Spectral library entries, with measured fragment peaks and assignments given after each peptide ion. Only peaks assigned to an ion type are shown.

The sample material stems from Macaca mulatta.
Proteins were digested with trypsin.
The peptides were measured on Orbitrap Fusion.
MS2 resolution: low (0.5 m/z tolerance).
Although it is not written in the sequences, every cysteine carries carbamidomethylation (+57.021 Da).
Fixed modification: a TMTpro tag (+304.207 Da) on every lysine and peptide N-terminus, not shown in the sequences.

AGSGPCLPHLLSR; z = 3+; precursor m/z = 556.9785
361.7 19 y6^2
375.3 7 y3
417.7 7 b6^2
488.3 13 y4
520.4 12 b3
546.8 11 y9^2
577.4 33 b4
578.4 8 b4 isotope
591.4 9 b9^2
625.4 7 y5
704.5 8 b11^2 or y6-H2O
722.5 100 y6
723.5 40 y6 isotope
834.5 18 b6
947.5 17 b7
948.5 7 b7 isotope
Chance of being right: 99%